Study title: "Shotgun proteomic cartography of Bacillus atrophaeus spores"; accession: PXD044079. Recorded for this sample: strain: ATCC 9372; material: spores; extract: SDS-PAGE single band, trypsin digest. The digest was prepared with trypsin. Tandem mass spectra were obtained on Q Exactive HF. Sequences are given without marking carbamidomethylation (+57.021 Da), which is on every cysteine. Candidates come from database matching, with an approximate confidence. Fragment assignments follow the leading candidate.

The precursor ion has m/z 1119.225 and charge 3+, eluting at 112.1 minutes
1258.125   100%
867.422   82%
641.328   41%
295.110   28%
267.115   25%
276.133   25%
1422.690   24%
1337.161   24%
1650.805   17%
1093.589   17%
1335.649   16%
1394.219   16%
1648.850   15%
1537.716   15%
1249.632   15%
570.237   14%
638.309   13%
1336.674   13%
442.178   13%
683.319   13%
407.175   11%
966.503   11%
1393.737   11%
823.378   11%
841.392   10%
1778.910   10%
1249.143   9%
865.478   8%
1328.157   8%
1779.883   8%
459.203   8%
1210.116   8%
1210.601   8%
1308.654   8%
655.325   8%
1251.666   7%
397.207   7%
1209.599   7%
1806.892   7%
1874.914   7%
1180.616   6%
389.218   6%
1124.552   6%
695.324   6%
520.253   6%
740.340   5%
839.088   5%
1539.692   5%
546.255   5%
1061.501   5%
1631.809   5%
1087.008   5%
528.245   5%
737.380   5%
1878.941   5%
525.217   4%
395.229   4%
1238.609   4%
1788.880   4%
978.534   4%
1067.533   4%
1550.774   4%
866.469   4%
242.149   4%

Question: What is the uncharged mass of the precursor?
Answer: 3354.653 Da, obtained as 3 × (m/z − 1.00728).

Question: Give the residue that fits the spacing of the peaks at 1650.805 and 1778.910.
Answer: Peak-to-peak difference 128.105; matches lysine (K), residue mass 128.095.

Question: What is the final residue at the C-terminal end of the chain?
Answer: Lysine, i.e. K.

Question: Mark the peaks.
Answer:
242.149	internal QL
267.115	a(2)
276.133	internal FQ
295.110	b(2)
389.218	internal FQL
395.229	internal PPSI
397.207	y(3)
407.175	internal MFQ
442.178	b(3)
570.237	b(4)
638.309	internal PPSINE
641.328	y(5)
655.325	a(5)
683.319	b(5)
740.340	b(6)
823.378	b(7)-H2O
841.392	b(7)
867.422	y(7)
966.503	y(8)
1067.533	y(9)
1124.552	y(10)
1209.599	y(22)++
1238.609	y(11)
1249.143	y(23)-H2O++
1249.632	y(23)-NH3++
1258.125	y(23)++
1308.654	y(24)++
1328.157	y(25)-H2O++
1335.649	y(12)
1337.161	y(25)++
1393.737	y(26)++
1422.690	y(13)
1537.716	y(14)
1650.805	y(15)
1778.910	y(16)

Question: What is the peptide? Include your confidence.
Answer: YMFQLGTPPSINEVKIDSPNGTVPEPFSYK
Confidence in the match: near certain

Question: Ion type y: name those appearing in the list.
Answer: y3, y5, y7, y8, y9, y10, y11, y12, y13, y14, y15, y16, y22, y23, y24, y25 and y26.

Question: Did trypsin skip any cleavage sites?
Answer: The chain stayed uncut after K15, which makes 1.

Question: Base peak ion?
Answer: m/z: 1258.125 | Ion: y(23)++ | Description: the last 23 residues (PPSINEVKIDSPNGTVPEPFSYK), charge 2+

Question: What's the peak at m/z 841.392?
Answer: The m/z 841.392 peak is b(7), meaning the first 7 residues (YMFQLGT), charge 1+.